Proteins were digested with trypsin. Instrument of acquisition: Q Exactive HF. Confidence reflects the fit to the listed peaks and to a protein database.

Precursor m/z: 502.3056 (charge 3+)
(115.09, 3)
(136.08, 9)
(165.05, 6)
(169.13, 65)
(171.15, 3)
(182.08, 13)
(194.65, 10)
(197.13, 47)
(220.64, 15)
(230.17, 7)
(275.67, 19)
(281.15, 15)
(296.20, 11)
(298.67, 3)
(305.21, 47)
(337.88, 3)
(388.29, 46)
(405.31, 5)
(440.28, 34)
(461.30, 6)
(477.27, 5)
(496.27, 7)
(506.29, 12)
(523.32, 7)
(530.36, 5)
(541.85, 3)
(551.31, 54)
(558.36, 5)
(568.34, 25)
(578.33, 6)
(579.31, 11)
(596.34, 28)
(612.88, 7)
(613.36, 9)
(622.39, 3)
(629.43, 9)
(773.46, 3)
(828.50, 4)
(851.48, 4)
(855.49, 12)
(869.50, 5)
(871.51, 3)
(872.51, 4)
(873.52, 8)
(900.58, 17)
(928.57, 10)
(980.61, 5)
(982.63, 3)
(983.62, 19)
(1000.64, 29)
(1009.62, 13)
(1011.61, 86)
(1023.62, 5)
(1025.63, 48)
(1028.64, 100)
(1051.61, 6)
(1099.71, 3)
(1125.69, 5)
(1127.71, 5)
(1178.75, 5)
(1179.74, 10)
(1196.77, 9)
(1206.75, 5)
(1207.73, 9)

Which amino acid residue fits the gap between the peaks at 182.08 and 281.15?
The two peaks differ by 99.07; this matches valine (V), residue mass 99.07.

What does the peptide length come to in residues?
Its length is 7 residues.

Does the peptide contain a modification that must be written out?
Yes, the peptide carries a TMTpro tag on the N-terminus and a TMTpro tag on K3.

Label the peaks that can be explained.
- b3, 1028.64
- b3-NH3, 1011.61
- cleaved tag, 305.21
- a3, 1000.64
- b2, 596.34
- a2, 568.34
- y2, 281.15
- y1, 182.08
- internal-PVV, 296.20
- b2-NH3, 579.31
- imm(Y), 136.08
- b5-NH3, 1207.73
- internal-K[TMTpro]PV, 629.43
- b5++, 612.88
- b2-H2O, 578.33
- y4, 477.27
- b5-H2O, 1206.75
- b4, 1125.69

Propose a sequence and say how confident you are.
[TMTpro]-QYK[TMTpro]PVVY
Probability correct: 98%

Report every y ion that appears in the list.
y1, y2 and y4.

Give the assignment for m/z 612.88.
You are looking at b5++ at m/z 612.88, which corresponds to the first 5 residues (QYKPV), charge 2+.

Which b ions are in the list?
b2, b3, b4 and b5.

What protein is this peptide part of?
Guanine nucleotide-binding protein G(o) subunit alpha (Gnao1, P59215), residues 68 to 74.